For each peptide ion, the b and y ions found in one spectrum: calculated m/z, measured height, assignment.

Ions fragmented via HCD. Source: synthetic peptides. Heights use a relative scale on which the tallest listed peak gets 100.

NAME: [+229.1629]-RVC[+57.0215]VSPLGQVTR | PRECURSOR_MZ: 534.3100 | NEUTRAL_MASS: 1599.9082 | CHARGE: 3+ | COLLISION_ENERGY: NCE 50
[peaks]
1098.629 3 (b8)
1041.608 2 (b7)
956.552 2 (y9)
831.471 6 (b5)
770.452 19 (y7)
744.439 2 (b4)
673.399 21 (y6)
645.370 9 (b3)
560.315 42 (y5)
549.818 3 (b8^2+)
521.307 4 (b7^2+)
503.294 5 (y4)
485.340 30 (b2)
464.765 6 (b6^2+)
416.239 27 (b5^2+)
386.271 16 (b1)
375.235 8 (y3)
372.723 7 (b4^2+)
323.189 19 (b3^2+)
276.167 14 (y2)
243.174 4 (b2^2+)
193.639 36 (b1^2+)
175.119 100 (y1)

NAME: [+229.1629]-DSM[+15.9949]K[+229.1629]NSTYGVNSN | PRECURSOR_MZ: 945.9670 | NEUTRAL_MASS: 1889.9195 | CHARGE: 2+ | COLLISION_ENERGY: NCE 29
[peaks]
1546.737 10 (y12)
1401.708 9 (b8)
1238.645 9 (b7)
1050.565 7 (b5)
879.940 69 (b12^2+)
836.424 100 (b11^2+)
779.403 98 (b10^2+)
730.356 45 (y11^2+)
729.869 82 (b9^2+)
701.358 68 (b8^2+)
653.289 7 (y6)
619.826 27 (b7^2+)
579.265 6 (b3)
569.302 12 (b6^2+)
490.226 6 (y5)
432.229 8 (b2)
345.197 51 (b1)
334.136 18 (y3)
220.093 6 (y2)

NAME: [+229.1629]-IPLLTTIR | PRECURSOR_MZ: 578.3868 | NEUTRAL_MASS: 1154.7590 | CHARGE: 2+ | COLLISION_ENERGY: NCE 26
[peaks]
981.655 7 (b7)
868.570 6 (b6)
813.519 95 (y7)
767.523 4 (b5)
666.475 3 (b4)
603.382 1 (y5)
407.263 3 (y7^2+)
343.254 100 (b1)
288.203 2 (y2)
175.119 20 (y1)

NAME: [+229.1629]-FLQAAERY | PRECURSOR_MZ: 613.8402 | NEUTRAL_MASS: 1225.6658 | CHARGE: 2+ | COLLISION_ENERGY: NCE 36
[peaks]
889.498 49 (b6)
850.442 48 (y7)
760.456 71 (b5)
737.358 25 (y6)
689.418 100 (b4)
618.381 98 (b3)
609.299 23 (y5)
538.262 11 (y4)
523.303 27 (b7^2+)
490.323 56 (b2)
467.225 6 (y3)
377.239 75 (b1)
338.182 50 (y2)
182.081 16 (y1)